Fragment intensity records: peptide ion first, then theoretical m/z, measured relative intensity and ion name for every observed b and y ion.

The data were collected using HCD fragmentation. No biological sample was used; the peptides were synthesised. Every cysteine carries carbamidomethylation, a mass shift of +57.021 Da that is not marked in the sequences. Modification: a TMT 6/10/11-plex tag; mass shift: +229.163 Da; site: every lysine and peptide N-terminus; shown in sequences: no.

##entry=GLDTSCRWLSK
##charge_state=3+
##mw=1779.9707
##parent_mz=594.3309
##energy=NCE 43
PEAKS
[287.192,270] = b1
[376.276,569] = y1
[400.276,230] = b2
[459.790,40] = y5++
[463.308,999] = y2
[510.261,180] = b7++
[515.303,899] = b3
[539.805,40] = y6++
[576.392,490] = y3
[583.321,20] = y7++
[616.350,240] = b4
[633.845,420] = y8++
[691.358,40] = y9++
[703.382,230] = b5
[762.471,310] = y4
[863.413,70] = b6
END

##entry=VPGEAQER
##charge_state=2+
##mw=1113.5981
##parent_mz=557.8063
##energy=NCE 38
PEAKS
[175.119,280] = y1
[304.162,20] = y2
[329.239,659] = b1
[393.691,70] = y7++
[483.313,30] = b3
[503.257,140] = y4
[612.355,180] = b4
[683.393,80] = b5
[689.321,40] = y6
[786.374,999] = y7
[811.451,50] = b6
[940.494,50] = b7
END

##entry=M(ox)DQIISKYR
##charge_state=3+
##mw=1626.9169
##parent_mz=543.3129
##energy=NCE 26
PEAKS
[175.119,160] = y1
[391.740,40] = y4++
[448.282,30] = y5++
[492.233,290] = b2
[568.853,999] = y7++
[620.291,80] = b3
[626.367,80] = y8++
[645.878,70] = b7++
[727.410,130] = b8++
[733.375,100] = b4
[782.472,70] = y4
END

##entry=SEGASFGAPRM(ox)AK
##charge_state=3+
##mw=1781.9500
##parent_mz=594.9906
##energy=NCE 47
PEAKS
[317.202,360] = b1
[376.276,589] = y1
[446.245,380] = b2
[447.313,839] = y2
[503.266,340] = b3
[574.303,809] = b4
[594.348,50] = y3
[595.312,150] = b10++
[661.335,999] = b5
[808.404,230] = b6
[865.425,799] = b7
[936.462,460] = b8
[1033.515,30] = b9
END

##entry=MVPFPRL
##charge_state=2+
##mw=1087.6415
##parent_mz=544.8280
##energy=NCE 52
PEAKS
[132.102,10] = y1
[288.203,20] = y2
[361.211,999] = b1
[385.256,90] = y3
[460.279,999] = b2
[532.324,20] = y4
[557.332,50] = b3
[629.377,60] = y5
[704.400,40] = b4
END

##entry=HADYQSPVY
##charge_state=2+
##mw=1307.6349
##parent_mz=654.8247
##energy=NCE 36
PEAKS
[182.081,120] = y1
[281.150,80] = y2
[358.682,110] = b4++
[367.229,210] = b1
[378.202,140] = y3
[422.711,150] = b5++
[438.266,170] = b2
[465.234,30] = y4
[466.227,90] = b6++
[514.754,30] = b7++
[553.293,999] = b3
[716.357,420] = b4
[844.415,310] = b5
[931.447,160] = b6
END

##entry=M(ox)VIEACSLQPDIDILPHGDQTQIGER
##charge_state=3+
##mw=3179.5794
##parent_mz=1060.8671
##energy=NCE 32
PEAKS
[175.119,160] = y1
[361.183,60] = y3
[377.206,60] = b1
[474.267,120] = y4
[476.274,90] = b2
[570.773,250] = y10++
[589.358,150] = b3
[619.300,729] = y11++
[675.842,130] = y12++
[703.373,50] = y6
[718.401,190] = b4
[732.384,80] = y13++
[789.438,180] = b5
[831.432,220] = y7
[846.439,60] = y15++
[946.459,90] = y8
[949.468,160] = b6
[952.479,150] = y17++
[1003.480,330] = y9
[1036.500,230] = b7
[1140.539,120] = y10
[1149.585,190] = b8
[1237.592,999] = y11
[1239.614,300] = b20++
[1277.643,450] = b9
[1350.676,170] = y12
[1463.760,50] = y13
[1578.787,50] = y14
END

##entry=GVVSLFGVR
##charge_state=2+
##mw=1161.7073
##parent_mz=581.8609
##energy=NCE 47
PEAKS
[175.119,819] = y1
[274.187,60] = y2
[287.192,350] = b1
[331.209,120] = y3
[386.260,490] = b2
[478.277,100] = y4
[485.328,490] = b3
[572.361,999] = b4
[591.361,70] = y5
[678.393,150] = y6
[685.445,490] = b5
[777.462,70] = y7
[832.513,110] = b6
[876.530,40] = y8
[889.534,160] = b7
END

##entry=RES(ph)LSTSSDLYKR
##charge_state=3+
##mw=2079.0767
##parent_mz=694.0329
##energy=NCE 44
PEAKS
[175.119,999] = y1
[193.639,100] = b1++
[258.161,80] = b2++
[266.692,40] = y2++
[348.224,80] = y3++
[386.271,440] = b1
[404.766,959] = y4++
[462.279,50] = y5++
[532.377,50] = y2
[549.311,80] = y7++
[599.835,30] = y8++
[643.351,30] = y9++
[695.440,40] = y3
[699.893,30] = y10++
[1010.583,40] = y6
[1097.615,50] = y7
[1285.695,40] = y9
END

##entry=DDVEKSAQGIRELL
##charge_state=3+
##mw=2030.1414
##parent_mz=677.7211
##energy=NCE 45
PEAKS
[132.102,70] = y1
[245.186,30] = y2
[345.197,460] = b1
[460.224,999] = b2
[523.300,190] = b5++
[530.330,60] = y4
[559.292,190] = b3
[566.816,210] = b6++
[602.335,240] = b7++
[643.414,20] = y5
[666.364,210] = b8++
[688.335,210] = b4
[694.875,290] = b9++
[700.435,80] = y6
[736.935,30] = y11++
[751.417,60] = b10++
[786.470,80] = y12++
[828.494,50] = y7
[843.983,40] = y13++
[899.531,60] = y8
[986.563,100] = y9
END

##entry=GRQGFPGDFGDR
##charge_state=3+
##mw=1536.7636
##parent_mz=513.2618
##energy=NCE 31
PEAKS
[175.119,470] = y1
[222.150,50] = b2++
[286.179,30] = b3++
[314.690,40] = b4++
[347.167,20] = y3
[382.172,180] = y7++
[388.224,100] = b5++
[436.751,20] = b6++
[443.293,20] = b2
[465.261,30] = b7++
[494.236,490] = y4
[522.775,999] = b8++
[596.309,70] = b9++
[609.263,30] = y5
[624.820,100] = b10++
[666.284,90] = y6
[682.333,659] = b11++
[763.337,330] = y7
[775.441,30] = b5
[910.405,20] = y8
[967.427,30] = y9
[1095.485,10] = y10
END

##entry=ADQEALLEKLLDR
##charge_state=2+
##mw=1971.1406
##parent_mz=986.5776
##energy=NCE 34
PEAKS
[175.119,869] = y1
[290.146,80] = y2
[301.207,300] = b1
[403.230,70] = y3
[416.234,999] = b2
[516.314,150] = y4
[544.293,220] = b3
[558.353,10] = y7++
[614.895,10] = y8++
[650.414,50] = y9++
[673.335,380] = b4
[714.935,60] = y10++
[728.924,130] = b9++
[744.373,360] = b5
[778.964,150] = y11++
[785.466,120] = b10++
[836.478,30] = y12++
[842.008,70] = b11++
[857.457,300] = b6
[873.572,280] = y5
[899.522,380] = b12++
[970.541,220] = b7
[1002.615,110] = y6
[1099.583,210] = b8
[1115.699,130] = y7
[1228.783,120] = y8
[1299.820,240] = y9
[1428.862,110] = y10
[1456.841,60] = b9
[1556.921,280] = y11
[1569.925,40] = b10
[1671.948,110] = y12
[1683.009,20] = b11
[1798.036,220] = b12
END

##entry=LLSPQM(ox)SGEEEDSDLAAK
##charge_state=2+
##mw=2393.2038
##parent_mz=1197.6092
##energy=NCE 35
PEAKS
[343.254,758] = b1
[376.276,517] = y1
[447.313,448] = y2
[456.338,810] = b2
[518.350,362] = y3
[543.370,999] = b3
[631.434,637] = y4
[640.423,17] = b4
[746.461,103] = y5
[768.482,258] = b5
[833.493,534] = y6
[915.517,52] = b6
[926.428,52] = y15++
[948.520,190] = y7
[1002.549,34] = b7
[1059.571,34] = b8
[1077.562,155] = y8
[1206.605,155] = y9
[1317.656,52] = b10
[1335.648,52] = y10
[1392.669,207] = y11
[1446.698,17] = b11
[1479.701,207] = y12
[1561.725,52] = b12
[1626.737,34] = y13
[1763.784,34] = b14
[1851.848,69] = y15
[1938.880,34] = y16
END